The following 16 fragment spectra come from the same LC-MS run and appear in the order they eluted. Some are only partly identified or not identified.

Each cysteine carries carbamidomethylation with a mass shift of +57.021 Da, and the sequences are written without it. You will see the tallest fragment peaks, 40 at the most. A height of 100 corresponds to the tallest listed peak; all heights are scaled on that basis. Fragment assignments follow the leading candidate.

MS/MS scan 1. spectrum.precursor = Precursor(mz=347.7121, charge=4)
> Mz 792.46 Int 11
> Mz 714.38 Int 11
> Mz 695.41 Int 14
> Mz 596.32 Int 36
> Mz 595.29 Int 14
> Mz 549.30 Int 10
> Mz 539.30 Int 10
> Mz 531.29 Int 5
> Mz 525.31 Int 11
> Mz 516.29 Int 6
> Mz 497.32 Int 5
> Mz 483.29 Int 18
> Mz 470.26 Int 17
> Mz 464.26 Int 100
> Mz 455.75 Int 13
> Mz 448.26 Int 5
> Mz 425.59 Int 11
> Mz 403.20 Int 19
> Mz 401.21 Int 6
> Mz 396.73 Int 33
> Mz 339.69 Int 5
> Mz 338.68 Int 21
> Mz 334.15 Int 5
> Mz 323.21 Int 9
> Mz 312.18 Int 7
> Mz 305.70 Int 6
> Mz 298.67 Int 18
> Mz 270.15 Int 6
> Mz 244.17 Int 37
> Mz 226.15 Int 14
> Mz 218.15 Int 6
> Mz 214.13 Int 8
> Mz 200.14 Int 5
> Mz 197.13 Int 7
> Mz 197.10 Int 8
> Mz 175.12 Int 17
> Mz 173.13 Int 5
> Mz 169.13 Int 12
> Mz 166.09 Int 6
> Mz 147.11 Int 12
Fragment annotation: 147.11 is y1; 244.17 is y2; 470.26 is y4; 695.41 is y6; 792.46 is y7; 396.73 is y7²⁺; 425.59 is y12³⁺; 226.15 is y2-H2O; 173.13 is a2; 323.21 is internal PPK; 549.30 is internal PPKPE
Sequence: LSAKPVPPKPEPK
Match confidence: probable, 90%
Close rivals: none in contention

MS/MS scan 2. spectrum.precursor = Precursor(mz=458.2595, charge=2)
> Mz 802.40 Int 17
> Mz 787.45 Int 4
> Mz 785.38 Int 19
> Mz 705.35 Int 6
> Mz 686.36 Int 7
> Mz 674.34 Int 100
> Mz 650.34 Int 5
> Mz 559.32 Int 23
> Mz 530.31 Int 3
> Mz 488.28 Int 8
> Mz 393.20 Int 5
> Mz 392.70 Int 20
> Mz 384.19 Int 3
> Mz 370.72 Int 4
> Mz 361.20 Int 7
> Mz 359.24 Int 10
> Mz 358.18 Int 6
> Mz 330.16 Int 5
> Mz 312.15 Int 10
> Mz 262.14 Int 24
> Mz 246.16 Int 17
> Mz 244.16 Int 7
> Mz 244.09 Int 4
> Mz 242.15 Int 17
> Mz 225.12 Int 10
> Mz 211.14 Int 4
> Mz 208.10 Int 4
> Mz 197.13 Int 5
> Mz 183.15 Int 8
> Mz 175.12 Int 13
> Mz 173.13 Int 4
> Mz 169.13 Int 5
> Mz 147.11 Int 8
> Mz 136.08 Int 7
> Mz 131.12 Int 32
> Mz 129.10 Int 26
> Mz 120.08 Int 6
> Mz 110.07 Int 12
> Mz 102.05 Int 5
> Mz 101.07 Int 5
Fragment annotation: -
Sequence: not identified
A peptide near this m/z would explain some peaks: LQDAEIAR, charge 2, m/z 458.25; its peaks: 175.12 is y1; 242.15 is b2; 246.16 is y2; 359.24 is y3; 488.28 is y4; 559.32 is y5; 674.34 is y6; 802.40 is y7

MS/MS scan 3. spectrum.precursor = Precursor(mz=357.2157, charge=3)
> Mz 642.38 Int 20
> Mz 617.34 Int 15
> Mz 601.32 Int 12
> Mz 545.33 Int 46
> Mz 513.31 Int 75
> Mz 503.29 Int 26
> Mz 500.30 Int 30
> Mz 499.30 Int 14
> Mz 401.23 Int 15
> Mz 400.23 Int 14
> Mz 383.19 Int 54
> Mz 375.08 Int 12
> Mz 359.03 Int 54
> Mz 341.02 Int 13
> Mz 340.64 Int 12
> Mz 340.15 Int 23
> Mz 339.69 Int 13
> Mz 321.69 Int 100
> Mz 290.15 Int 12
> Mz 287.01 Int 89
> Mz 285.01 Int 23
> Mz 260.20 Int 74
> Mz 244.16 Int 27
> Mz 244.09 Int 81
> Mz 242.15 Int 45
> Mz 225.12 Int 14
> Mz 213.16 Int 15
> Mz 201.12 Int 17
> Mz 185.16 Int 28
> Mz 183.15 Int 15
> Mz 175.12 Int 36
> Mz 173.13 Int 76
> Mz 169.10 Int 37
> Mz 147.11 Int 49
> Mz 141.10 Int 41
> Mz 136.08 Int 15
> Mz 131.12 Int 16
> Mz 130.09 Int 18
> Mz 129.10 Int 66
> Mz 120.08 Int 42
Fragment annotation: -
Sequence: no peptide assigned

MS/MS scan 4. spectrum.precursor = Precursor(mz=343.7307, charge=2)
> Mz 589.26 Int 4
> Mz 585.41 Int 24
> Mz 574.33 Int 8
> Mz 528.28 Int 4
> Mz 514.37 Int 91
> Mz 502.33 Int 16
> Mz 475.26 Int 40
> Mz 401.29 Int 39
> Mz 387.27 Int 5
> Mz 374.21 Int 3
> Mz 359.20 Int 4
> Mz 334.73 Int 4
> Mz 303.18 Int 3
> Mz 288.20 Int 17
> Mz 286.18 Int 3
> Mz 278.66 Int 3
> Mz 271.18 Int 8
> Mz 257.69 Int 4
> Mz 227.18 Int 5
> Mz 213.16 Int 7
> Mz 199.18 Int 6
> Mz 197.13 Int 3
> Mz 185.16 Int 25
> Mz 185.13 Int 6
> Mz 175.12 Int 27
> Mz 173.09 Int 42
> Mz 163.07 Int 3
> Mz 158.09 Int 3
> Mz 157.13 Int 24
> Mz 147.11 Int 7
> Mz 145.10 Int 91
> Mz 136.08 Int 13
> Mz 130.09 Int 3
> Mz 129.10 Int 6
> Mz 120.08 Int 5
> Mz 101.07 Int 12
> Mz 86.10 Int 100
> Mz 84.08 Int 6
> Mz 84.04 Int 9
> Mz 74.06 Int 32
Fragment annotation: -
Sequence: not identified

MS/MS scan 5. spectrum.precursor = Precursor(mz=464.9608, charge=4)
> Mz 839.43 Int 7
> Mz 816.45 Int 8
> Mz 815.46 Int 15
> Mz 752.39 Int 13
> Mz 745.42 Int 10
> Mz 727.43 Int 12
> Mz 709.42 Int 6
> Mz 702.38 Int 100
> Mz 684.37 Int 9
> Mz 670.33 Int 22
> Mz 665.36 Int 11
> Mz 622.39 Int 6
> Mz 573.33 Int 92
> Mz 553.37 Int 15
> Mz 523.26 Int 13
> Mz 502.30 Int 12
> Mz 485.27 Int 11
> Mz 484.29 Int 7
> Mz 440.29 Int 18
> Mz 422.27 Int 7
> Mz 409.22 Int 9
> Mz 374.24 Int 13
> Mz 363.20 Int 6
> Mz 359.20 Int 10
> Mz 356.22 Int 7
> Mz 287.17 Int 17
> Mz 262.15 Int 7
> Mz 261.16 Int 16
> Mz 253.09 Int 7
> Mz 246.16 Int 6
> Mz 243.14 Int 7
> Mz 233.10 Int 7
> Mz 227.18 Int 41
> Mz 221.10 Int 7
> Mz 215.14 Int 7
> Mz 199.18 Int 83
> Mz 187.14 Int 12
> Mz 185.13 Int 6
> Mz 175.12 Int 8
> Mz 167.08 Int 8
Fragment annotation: -
Sequence: unassigned
A peptide near this m/z would explain some peaks: IIEPLTSR, charge 2, m/z 464.78; its peaks: 175.12 is y1; 227.18 is b2; 262.15 is y2; 356.22 is b3; 363.20 is y3; 573.33 is y5; 702.38 is y6; 815.46 is y7

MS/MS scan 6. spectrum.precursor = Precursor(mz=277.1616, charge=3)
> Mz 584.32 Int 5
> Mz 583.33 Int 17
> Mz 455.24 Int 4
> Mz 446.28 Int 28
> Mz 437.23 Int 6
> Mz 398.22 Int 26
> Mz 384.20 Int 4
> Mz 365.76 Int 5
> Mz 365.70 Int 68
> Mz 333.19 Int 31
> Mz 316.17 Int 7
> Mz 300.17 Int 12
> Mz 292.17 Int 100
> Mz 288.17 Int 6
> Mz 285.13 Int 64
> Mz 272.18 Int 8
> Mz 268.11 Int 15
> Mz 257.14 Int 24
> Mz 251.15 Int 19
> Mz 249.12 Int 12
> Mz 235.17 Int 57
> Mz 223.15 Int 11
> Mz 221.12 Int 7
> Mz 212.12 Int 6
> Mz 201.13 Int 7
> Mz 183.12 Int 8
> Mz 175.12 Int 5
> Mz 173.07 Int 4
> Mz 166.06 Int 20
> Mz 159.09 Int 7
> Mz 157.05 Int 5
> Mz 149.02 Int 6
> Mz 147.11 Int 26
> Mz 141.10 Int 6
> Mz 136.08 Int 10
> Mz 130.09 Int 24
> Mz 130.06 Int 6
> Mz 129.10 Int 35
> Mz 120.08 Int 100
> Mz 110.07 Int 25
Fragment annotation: -
Sequence: unidentified

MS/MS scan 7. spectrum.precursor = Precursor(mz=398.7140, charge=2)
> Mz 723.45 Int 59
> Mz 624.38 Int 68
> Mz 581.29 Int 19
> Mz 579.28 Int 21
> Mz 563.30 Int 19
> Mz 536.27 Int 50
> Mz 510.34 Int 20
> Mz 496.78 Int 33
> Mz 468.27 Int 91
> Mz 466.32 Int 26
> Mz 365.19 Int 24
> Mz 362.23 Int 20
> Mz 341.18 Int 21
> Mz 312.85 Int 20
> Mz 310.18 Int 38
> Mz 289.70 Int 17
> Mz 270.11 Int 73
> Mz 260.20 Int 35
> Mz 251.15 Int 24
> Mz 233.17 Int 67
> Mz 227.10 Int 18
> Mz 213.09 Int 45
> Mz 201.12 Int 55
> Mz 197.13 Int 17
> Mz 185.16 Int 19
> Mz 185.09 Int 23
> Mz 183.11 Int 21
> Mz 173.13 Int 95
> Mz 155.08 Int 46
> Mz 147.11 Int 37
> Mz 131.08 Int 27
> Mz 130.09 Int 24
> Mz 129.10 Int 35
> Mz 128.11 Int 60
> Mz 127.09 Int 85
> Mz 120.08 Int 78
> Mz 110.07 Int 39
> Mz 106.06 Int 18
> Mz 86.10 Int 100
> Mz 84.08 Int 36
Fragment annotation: -
Sequence: unidentified

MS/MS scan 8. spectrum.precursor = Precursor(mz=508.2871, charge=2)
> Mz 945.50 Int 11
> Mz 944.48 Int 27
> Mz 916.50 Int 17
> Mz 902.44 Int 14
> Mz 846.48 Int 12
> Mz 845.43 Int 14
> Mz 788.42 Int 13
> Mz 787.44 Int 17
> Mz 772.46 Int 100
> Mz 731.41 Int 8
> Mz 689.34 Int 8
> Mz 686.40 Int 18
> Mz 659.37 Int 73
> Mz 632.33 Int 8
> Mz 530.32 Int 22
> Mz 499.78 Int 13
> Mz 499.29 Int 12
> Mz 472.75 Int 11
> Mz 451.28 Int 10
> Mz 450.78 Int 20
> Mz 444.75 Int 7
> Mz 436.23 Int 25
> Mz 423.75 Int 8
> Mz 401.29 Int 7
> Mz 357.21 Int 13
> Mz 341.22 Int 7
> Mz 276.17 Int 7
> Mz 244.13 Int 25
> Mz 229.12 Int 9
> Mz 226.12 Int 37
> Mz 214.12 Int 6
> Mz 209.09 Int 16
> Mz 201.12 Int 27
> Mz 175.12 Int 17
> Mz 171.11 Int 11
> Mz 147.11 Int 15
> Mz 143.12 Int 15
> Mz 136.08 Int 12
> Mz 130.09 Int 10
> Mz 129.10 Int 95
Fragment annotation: -
Sequence: no peptide assigned

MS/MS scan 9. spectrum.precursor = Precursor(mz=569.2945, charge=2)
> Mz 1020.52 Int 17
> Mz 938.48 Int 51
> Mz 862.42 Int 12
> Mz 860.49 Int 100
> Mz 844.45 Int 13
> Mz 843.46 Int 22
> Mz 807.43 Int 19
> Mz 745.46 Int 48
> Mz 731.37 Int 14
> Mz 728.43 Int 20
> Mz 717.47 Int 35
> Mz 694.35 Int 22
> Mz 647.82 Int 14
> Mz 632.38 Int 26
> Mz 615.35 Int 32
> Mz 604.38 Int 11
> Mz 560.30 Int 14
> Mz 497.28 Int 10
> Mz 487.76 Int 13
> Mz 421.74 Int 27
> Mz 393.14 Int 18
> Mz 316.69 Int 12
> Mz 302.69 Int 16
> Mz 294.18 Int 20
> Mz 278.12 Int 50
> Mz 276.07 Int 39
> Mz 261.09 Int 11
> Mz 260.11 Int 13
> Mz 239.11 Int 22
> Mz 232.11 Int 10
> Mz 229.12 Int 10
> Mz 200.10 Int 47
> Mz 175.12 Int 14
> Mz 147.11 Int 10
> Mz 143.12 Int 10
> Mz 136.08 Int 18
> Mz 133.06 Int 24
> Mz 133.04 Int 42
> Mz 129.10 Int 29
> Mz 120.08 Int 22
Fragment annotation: -
Sequence: none found

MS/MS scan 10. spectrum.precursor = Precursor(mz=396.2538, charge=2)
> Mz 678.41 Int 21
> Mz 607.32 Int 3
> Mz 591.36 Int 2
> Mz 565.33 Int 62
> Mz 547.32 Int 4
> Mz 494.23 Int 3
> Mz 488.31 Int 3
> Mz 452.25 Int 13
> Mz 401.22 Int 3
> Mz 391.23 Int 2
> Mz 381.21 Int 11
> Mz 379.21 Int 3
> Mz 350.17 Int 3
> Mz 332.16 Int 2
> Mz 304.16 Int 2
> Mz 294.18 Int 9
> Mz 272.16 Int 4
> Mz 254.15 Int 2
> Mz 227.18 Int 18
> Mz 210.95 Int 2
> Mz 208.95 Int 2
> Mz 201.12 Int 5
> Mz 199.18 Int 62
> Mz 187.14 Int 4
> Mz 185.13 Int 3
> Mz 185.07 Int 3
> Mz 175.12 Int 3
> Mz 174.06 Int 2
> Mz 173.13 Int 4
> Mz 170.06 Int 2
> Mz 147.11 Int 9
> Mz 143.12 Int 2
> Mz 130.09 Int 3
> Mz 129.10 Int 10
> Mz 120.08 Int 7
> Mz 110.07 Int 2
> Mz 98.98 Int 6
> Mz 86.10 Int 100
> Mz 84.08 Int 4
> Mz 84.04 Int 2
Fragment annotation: 147.11 is y1; 294.18 is y2; 381.21 is y3; 452.25 is y4; 565.33 is y5; 678.41 is y6; 227.18 is b2; 129.10 is y1-H2O; 130.09 is y1-NH3; 547.32 is y5-H2O; 199.18 is a2; 185.13 is internal LA; 84.08 is K-NH3 immonium; 86.10 is L/I immonium; 120.08 is F immonium
Sequence: LLLASFK
Match confidence: probable, 95%
Close rivals: none in contention

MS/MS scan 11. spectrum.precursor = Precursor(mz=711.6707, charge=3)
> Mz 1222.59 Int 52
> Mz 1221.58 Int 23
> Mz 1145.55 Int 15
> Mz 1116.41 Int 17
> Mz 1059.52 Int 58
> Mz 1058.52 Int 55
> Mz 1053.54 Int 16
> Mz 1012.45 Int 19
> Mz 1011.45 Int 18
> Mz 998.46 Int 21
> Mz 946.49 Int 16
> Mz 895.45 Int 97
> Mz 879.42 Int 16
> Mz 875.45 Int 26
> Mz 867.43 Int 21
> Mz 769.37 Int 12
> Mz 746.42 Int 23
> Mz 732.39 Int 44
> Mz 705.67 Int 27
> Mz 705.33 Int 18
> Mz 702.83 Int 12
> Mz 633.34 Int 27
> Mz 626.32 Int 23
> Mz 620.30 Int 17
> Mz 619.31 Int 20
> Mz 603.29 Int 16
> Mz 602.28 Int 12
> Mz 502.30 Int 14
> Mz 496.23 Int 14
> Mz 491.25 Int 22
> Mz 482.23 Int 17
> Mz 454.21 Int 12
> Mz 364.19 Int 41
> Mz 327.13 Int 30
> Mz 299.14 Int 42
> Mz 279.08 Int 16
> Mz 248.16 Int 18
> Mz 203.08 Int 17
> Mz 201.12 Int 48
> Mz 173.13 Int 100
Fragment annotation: -
Sequence: no reliable match

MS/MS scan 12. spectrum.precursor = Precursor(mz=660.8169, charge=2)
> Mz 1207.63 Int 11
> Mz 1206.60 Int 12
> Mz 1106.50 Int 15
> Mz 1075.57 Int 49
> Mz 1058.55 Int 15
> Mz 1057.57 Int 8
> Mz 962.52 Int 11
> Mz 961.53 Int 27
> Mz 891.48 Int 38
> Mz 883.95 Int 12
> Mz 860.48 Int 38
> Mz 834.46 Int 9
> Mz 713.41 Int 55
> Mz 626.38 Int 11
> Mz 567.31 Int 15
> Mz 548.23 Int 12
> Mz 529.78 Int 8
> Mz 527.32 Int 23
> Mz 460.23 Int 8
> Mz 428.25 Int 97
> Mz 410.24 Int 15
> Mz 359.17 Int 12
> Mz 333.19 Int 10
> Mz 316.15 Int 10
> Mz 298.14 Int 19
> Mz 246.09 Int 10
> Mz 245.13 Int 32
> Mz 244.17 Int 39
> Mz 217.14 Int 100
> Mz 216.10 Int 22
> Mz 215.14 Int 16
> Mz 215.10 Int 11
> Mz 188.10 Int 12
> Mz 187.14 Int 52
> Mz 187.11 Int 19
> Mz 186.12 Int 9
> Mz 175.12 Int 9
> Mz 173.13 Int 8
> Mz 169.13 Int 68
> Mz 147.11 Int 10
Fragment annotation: -
Sequence: no reliable match
A peptide near this m/z would explain some peaks: IMNTFSVVPSPK, charge 2, m/z 660.35; its peaks: 147.11 is y1; 244.17 is y2; 245.13 is b2; 359.17 is b3; 428.25 is y4; 527.32 is y5; 713.41 is y7; 961.53 is y9; 1075.57 is y10

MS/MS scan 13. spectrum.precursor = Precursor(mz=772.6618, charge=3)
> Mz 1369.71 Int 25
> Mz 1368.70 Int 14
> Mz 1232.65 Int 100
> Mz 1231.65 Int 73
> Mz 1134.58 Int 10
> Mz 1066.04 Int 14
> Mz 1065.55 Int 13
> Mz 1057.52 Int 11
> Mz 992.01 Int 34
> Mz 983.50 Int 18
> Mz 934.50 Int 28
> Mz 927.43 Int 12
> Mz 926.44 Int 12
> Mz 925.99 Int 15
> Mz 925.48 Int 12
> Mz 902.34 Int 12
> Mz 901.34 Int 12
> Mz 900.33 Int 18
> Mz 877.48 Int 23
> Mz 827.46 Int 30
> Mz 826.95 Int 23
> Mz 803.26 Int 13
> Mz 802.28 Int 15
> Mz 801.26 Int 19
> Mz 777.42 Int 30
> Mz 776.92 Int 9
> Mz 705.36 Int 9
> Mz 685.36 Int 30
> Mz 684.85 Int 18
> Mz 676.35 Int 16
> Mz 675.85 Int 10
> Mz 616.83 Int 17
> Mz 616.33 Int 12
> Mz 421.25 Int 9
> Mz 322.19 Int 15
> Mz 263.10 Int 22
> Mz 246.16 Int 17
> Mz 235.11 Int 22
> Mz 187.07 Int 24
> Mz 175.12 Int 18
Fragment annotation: -
Sequence: none found

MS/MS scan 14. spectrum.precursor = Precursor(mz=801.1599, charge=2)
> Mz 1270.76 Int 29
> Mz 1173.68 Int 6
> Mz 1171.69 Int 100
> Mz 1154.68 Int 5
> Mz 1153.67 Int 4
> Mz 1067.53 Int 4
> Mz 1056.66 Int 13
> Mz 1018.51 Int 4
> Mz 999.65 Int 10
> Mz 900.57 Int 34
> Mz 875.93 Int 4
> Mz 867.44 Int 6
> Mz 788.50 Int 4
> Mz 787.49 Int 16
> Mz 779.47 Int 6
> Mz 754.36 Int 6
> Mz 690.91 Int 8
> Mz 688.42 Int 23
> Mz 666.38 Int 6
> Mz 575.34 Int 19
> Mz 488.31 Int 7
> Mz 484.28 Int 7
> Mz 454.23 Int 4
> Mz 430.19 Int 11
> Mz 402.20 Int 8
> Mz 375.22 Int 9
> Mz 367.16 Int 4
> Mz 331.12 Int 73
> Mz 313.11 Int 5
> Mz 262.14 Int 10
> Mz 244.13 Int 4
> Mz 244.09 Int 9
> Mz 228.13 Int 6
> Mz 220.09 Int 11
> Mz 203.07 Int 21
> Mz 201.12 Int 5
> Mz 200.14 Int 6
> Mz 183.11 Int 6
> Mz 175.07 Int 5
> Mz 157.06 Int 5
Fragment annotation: -
Sequence: unknown

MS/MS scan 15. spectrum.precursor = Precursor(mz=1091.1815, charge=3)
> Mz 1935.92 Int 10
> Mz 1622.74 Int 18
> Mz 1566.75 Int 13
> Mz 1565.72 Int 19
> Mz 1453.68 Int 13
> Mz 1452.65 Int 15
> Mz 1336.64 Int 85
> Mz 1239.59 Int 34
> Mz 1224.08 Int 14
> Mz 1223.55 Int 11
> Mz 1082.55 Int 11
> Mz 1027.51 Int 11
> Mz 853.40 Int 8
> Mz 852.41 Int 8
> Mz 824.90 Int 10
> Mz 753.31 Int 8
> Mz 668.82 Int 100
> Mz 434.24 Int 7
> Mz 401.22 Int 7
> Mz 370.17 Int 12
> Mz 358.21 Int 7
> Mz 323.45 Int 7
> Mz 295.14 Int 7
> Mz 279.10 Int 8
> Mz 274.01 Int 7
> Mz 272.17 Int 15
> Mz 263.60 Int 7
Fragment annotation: -
Sequence: not identified

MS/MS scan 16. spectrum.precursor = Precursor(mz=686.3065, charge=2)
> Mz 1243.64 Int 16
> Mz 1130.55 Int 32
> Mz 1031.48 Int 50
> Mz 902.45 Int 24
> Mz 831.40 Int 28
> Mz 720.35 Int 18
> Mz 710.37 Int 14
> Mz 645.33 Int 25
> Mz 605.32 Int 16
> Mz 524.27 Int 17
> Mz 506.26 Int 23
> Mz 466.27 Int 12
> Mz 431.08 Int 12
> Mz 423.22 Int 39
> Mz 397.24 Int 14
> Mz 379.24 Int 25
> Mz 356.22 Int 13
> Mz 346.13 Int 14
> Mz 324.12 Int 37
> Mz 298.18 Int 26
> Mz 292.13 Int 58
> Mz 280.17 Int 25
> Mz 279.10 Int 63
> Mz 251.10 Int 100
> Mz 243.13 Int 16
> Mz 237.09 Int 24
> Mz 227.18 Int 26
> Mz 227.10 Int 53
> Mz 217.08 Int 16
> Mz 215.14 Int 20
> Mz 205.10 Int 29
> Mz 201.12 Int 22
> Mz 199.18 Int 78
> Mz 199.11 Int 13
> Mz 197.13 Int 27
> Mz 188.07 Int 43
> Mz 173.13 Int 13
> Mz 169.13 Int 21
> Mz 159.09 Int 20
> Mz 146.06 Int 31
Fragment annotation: -
Sequence: unknown
A peptide near this m/z would explain some peaks: LLELSEELVEAWWFHR, charge 3, m/z 686.35; its peaks: 227.18 is b2; 356.22 is b3; 645.33 is y4; 831.40 is y5; 902.45 is y6; 1031.48 is y7; 1130.55 is y8; 1243.64 is y9

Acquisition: Sample organism: Cricetulus griseus. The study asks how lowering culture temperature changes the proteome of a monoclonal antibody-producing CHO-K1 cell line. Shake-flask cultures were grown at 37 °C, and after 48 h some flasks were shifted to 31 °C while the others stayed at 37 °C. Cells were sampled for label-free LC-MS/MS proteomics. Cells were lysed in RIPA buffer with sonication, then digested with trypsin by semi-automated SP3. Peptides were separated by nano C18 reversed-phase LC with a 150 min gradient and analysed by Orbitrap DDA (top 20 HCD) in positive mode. The protease used was trypsin. Instrument: Orbitrap Eclipse, HCD.